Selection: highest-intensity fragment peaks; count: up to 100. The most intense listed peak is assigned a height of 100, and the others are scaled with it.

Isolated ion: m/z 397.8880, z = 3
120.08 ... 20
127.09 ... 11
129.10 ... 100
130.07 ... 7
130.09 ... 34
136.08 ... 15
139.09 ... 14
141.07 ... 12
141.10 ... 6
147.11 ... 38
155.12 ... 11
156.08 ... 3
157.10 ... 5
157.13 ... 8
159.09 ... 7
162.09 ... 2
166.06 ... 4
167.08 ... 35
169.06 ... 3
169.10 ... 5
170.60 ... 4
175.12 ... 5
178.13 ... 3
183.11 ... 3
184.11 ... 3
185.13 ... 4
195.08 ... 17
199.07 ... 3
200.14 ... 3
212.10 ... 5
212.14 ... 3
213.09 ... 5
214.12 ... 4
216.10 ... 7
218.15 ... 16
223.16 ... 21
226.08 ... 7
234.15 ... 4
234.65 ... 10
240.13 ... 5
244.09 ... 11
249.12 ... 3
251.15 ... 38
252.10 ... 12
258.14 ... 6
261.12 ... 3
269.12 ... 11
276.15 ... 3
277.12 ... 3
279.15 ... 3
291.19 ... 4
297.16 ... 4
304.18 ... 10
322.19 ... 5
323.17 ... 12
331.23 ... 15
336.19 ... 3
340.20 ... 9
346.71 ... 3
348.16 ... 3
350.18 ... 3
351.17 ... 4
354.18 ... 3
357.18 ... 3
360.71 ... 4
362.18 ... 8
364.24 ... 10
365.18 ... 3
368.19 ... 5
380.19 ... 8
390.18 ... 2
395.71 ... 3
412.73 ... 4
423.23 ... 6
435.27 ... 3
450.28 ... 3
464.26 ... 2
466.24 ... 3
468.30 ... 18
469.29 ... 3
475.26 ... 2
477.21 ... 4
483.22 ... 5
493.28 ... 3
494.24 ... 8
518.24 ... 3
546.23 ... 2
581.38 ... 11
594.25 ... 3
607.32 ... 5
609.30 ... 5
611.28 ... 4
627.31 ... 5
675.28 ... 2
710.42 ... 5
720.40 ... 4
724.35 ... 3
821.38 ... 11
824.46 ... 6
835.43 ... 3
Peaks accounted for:
y1-H2O 129.10
y1 147.11
y1-NH3 130.09
y4 468.30
b2-NH3 195.08
y2 218.15
y3 331.23
b3-NH3 252.10
a1 127.09
b3 269.12
y5 581.38
y4++ 234.65
internal-LHL 364.24
a4 340.20
internal-NELH 494.24
internal-ELH 380.19
internal-ELH-H2O 362.18
y7 824.46
internal-HLA 322.19
b4 368.19
y6 710.42
b2 212.10
y7++ 412.73
b4-NH3 351.17
internal-GGV 214.12
b6 611.28
y5++ 291.19
y4-H2O 450.28
y2-H2O 200.14
y6-H2O++ 346.71
internal-LHLA 435.27
internal-NEL 357.18
a2 184.11
b4-H2O 350.18
b6-NH3 594.25
internal-ELHL 493.28
Peptide call: (+26)-QGGVNELHLAK
ID confidence: favoured
Lower-ranked matches: none in contention

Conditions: The sample comes from Treponema denticola ATCC 35405. The sample: strain: ATCC 35405. The enzyme used for digestion was trypsin. Instrument and fragmentation method: Q Exactive, HCD.